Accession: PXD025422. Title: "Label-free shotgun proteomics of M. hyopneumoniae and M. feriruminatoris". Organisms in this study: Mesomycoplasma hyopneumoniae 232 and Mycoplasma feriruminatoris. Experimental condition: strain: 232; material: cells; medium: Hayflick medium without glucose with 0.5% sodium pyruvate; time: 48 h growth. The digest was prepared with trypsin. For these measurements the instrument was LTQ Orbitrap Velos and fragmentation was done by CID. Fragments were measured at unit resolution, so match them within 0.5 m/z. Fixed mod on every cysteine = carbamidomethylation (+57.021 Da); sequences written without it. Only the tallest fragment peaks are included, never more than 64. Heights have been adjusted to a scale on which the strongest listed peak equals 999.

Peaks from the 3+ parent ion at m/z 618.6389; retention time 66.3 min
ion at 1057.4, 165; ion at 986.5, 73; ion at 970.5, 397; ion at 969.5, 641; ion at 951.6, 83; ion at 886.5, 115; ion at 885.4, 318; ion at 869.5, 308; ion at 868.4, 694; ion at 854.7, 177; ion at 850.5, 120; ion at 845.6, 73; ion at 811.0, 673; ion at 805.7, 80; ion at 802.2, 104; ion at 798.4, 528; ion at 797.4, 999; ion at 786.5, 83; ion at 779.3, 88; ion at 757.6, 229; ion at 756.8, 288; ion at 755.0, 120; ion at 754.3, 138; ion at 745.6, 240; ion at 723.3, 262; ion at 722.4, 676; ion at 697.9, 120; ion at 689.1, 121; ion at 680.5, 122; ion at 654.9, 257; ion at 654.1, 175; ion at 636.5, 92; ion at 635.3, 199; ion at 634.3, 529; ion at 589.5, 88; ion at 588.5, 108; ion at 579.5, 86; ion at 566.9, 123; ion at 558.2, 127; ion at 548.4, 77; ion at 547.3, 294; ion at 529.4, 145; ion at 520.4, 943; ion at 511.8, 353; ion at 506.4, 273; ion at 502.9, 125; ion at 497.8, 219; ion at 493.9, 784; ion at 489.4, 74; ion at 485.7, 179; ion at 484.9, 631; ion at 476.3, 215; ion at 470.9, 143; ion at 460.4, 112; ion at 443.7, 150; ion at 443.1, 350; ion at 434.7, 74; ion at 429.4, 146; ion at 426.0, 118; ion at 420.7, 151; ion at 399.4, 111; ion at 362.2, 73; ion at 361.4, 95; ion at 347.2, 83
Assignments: y3 347.2, y4 460.4, y5 547.3, y6 634.3, y7 797.4, y7 2+ 399.4, y8 868.4, y8 2+ 434.7, y9 969.5, y10 2+ 566.9, b6 722.4, b7 885.4, b7 2+ 443.1, b8 986.5, b8 2+ 493.9, b9 1057.4, b12 2+ 697.9, b13 2+ 754.3, b14 2+ 811.0, b15 2+ 854.7, b9-H2O 2+ 520.4, b15-H2O 2+ 845.6, b8-H2O 2+ or y9 2+ 484.9, b9 2+ or y5-H2O 529.4, y5 iso1 548.4, y6 iso1 635.3, b6 iso1 723.3, y7 iso1 798.4, y8 iso1 869.5, b7 iso1 886.5, y9 iso1 970.5
Candidate peptides:
#1 HQLDNNYTAYSSILSK	0.99
Modifications: none; Elemental formula: C81H124N22O28; Monoisotopic mass: 1852.8955 Da; Mass error: -0.4 ppm; Share of listed intensity explained: 69%; Bonds covered: 10 of 15; Protein: P146 adhesin like-protein, p97 paralog (p146, Q5ZZM3); Taxon: Mesomycoplasma hyopneumoniae; Measured neutral mass: 1852.895 Da; Residues the ladder does not order: H1-N6